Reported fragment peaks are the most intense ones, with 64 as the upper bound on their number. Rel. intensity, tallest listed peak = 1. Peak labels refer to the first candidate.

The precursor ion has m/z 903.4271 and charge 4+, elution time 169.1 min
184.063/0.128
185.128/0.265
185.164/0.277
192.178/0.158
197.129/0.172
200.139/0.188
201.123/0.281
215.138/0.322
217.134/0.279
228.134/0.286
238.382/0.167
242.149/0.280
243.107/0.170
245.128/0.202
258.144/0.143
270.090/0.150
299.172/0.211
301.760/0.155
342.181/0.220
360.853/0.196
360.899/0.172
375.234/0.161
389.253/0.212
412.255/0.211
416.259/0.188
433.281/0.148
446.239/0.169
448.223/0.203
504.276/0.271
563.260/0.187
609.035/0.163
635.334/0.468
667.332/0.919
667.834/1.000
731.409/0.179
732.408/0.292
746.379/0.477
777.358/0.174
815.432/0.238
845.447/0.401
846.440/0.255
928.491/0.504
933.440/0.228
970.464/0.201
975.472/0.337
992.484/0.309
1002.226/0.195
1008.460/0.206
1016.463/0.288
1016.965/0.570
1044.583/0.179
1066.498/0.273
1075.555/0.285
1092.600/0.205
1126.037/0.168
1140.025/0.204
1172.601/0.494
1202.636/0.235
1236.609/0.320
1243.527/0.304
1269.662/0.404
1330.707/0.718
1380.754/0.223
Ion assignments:
mz,ion
185.13,b2
342.18,FPP internal
375.23,y3
412.26,b4
504.28,y4
635.33,y11-CH4SO²⁺
667.33,y11²⁺
667.83,y11²⁺ M+1
746.38,y6
845.45,y7
992.48,y8
1016.46,b18²⁺
1016.97,b18²⁺ M+1
1075.56,y9-CH4SO
1172.60,y10-CH4SO
1236.61,y10
1269.66,y11-CH4SO
Call: ALINFM[Oxidation]LDTHSANHGYTEVFPPFM[Oxidation]VNQESLR
Match probability: 90%
Elemental formula: C161H240N42O49S2; Theoretical neutral mass: 3609.7021 Da; From protein: Serine--tRNA ligase (serS, Q8KES6); Location: 180-210; Measured neutral mass: 3609.679 Da; Order taken from the database: A1-L2, I3-N4, F5-E18, V19-F20, P22-F23, N26-Q27, S29-R31

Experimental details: Species: Chlorobaculum tepidum TLS. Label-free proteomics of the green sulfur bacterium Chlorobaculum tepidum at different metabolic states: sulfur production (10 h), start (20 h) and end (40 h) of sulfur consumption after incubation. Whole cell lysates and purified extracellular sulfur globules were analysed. Experimental condition: material: whole cell lysate; time: 20 hours post incubation. Proteolysis was carried out with trypsin. Fragmentation: HCD.